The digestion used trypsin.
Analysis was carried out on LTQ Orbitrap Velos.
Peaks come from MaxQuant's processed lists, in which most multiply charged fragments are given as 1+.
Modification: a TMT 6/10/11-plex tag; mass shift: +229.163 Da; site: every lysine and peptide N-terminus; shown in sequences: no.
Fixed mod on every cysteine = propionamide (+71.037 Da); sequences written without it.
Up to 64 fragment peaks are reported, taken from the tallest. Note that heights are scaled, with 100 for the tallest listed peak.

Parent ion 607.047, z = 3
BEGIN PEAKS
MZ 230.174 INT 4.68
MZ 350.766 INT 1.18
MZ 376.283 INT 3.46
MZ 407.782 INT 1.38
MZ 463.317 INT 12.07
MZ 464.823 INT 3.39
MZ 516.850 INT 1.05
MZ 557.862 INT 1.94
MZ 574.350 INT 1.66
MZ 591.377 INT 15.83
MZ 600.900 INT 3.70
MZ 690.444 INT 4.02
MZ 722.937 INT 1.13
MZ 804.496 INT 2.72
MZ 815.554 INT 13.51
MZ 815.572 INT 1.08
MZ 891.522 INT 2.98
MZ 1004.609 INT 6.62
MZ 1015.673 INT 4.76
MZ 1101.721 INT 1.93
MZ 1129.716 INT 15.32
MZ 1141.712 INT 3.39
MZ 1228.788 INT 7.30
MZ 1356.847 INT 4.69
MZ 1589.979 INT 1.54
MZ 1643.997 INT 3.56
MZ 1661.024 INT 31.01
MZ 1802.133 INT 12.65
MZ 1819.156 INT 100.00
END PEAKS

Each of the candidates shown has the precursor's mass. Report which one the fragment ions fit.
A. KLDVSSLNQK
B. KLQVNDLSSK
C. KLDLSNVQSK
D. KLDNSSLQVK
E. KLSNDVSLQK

The answer is C. Matching b and y ions: 4 for A, 4 for B, 13 for C, 4 for D and 2 for E.

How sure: 0.99
Ion assignments:
230.174	cleaved tag
350.766	b2 2+
376.283	y1
463.317	y2
464.823	b4 2+
574.350	y3-NH3
591.377	y3
690.444	y4
804.496	y5
815.554	b3
891.522	y6
1004.609	y7
1015.673	b5
1101.721	a6
1129.716	b6
1228.788	b7
1356.847	b8
1819.156	p